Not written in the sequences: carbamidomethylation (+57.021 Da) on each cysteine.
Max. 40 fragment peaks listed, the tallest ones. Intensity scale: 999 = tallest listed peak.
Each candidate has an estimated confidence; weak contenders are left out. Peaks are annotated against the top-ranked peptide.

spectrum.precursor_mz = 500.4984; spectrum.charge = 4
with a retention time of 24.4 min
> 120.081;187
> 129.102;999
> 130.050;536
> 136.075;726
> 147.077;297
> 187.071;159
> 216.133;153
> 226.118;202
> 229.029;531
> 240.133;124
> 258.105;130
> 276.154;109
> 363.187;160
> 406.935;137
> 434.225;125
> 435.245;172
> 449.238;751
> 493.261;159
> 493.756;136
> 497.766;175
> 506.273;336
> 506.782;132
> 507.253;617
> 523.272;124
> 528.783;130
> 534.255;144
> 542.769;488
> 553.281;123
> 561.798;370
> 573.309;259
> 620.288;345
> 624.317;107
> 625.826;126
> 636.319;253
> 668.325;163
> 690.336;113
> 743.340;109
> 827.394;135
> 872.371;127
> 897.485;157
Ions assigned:
276.154: y2 +KE
363.187: y3 +S
434.225: y4 +A
620.288: y6 +GE
897.485: b8
449.238: b8++
497.766: b9++ +P
561.798: b10++ +Q
625.826: b11++ +Q
690.336: b12++ +E
130.050: y1-H2O
240.133: b2-H2O
553.281: b10-NH3++
Interpretation: KEDLRPSAPQQEGEASKE (0.90)
Mods: none
Elemental formula: C82H135N25O33
Mass error: -0.5 ppm
Share of listed intensity explained: 31%
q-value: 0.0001
Protein match: Gamma-synuclein (SNCG, O76070)
Position in protein: 97-114
Organism: Homo sapiens
Measured neutral mass: 1997.964 Da
Residues the ladder does not order: K1-A8, G13-E14, K17-E18

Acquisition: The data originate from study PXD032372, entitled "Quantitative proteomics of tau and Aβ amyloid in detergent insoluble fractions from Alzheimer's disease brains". Sampled organism(s): Homo sapiens. Sample conditions: material: frontal cortex; clinical group: Alzheimer's disease. Peptides were produced with Lys-N as the protease. Instrument: Orbitrap Eclipse; fragmentation: HCD.